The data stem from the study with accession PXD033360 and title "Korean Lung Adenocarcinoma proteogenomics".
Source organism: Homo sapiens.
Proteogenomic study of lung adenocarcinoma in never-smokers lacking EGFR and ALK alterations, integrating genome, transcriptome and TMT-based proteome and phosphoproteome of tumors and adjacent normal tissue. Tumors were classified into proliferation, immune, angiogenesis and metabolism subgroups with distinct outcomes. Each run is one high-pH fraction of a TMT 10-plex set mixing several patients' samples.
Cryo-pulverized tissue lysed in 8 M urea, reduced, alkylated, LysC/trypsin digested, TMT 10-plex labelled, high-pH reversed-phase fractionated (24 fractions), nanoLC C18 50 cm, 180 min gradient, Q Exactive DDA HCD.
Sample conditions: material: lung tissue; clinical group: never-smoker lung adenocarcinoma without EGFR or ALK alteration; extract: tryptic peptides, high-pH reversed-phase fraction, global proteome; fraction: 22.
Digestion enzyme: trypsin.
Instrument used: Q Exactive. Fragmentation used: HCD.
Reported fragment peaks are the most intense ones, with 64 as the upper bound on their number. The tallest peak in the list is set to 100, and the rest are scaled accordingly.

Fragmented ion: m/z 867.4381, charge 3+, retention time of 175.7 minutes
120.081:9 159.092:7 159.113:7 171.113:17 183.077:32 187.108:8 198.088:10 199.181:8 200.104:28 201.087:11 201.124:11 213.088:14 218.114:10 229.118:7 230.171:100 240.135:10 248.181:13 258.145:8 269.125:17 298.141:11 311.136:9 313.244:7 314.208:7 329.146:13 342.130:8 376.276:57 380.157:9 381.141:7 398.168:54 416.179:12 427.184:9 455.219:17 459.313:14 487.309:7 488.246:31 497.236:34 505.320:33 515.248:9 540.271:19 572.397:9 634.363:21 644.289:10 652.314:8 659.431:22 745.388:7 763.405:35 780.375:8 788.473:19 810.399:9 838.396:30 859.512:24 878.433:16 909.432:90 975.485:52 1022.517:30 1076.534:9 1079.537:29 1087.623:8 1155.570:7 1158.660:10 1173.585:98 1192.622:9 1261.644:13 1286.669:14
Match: [Acetyl]-SAQSVEEDSILIIPTPDEEEK[TMT6plex]
P(correct): 99%
Elemental formula: C109[13C]4H183N24[15N]O44; Precursor error: -1.2 ppm; Bond coverage: 14 of 20; Source protein: Zinc finger protein 24 (ZNF24, P17028); Location: 2-22; Neutral mass: 2599.292 Da
Identified fragments:
120.081 9 ?
159.092 7 ?
159.113 7 internal SV-CO
171.113 17 ?
183.077 32 b2-H2O
187.108 8 internal SV
198.088 10 ?
199.181 8 ?
200.104 28 internal AQ
201.087 11 b2
201.124 11 internal SI
213.088 14 internal PD
218.114 10 ?
229.118 7 internal VE
230.171 100 whole tag
240.135 10 ?
248.181 13 ?
258.145 8 ?
269.125 17 ?
298.141 11 ?
311.136 9 b3-H2O
313.244 7 ?
314.208 7 internal SIL
329.146 13 b3
342.130 8 internal PDE
376.276 57 y1
380.157 9 ?
381.141 7 ?
398.168 54 b4-H2O
416.179 12 b4
427.184 9 ?
455.219 17 ?
459.313 14 ?
487.309 7 y2-H2O
488.246 31 y6 2+
497.236 34 b5-H2O
505.320 33 y2
515.248 9 b5
540.271 19 ?
572.397 9 ?
634.363 21 y3
644.289 10 b6
652.314 8 ?
659.431 22 ?
745.388 7 y4-H2O
763.405 35 y4
780.375 8 ?
788.473 19 ?
810.399 9 ?
838.396 30 ?
859.512 24 ?
878.433 16 y5
909.432 90 ?
975.485 52 y6
1022.517 30 ?
1076.534 9 y7
1079.537 29 ?
1087.623 8 ?
1155.570 7 y8-H2O
1158.660 10 ?
1173.585 98 y8
1192.622 9 ?
1261.644 13 ?
1286.669 14 y9